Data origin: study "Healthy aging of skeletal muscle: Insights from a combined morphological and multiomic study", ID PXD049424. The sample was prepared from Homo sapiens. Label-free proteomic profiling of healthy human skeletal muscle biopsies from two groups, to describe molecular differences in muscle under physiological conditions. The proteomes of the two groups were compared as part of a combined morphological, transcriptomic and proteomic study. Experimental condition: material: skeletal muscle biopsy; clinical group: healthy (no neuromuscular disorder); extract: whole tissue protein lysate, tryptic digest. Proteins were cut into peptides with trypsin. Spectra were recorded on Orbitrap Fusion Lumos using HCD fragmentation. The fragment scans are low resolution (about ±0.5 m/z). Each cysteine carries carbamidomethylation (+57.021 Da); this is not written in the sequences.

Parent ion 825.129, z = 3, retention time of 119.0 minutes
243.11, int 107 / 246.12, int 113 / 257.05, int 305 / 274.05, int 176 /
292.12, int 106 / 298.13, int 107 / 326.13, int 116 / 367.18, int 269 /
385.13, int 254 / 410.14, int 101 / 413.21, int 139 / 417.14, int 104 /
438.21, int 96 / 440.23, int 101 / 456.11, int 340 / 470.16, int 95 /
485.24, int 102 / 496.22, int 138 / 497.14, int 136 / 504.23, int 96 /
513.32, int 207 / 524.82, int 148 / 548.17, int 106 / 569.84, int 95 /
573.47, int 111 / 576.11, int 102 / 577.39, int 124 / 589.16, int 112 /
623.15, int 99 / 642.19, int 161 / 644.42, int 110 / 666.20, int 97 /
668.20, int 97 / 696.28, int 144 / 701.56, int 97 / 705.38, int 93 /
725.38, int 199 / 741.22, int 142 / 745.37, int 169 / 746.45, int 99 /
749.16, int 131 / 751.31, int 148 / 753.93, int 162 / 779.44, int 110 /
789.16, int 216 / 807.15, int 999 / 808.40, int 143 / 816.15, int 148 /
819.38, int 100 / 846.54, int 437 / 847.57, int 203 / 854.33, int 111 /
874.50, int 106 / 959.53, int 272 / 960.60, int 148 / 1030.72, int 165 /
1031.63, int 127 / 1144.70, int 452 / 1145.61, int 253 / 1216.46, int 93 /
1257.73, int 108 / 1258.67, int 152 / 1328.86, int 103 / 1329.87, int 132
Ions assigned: 246.12 (y2), 644.42 (y6), 745.37 (y7), 846.54 (y8), 959.53 (y9), 1030.72 (y10), 1144.70 (y11), 1257.73 (y12), 1328.86 (y13), 257.05 (b2), 385.13 (b3), 456.11 (b4), 513.32 (b5), 642.19 (b6), 741.22 (b7), 854.33 (b8), 1216.46 (b11), 367.18 (b3-H2O), 496.22 (b5-NH3), 485.24 (a5), 819.38 (precursor-H2O^3), 746.45 (y7 isotope), 847.57 (y8 isotope), 960.60 (y9 isotope), 1031.63 (y10 isotope)
Likeliest peptide: (fo)-LDQAGEVLYQALNAITTAILTVK
Estimated confidence: 0.90
Could also be: nothing close
Chemical formula: C111H185N27O36; Bond coverage: 16 of 22; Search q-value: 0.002; From protein: Titin (TTN, Q8WZ42); Species: Homo sapiens; Observed mass: 2472.365 Da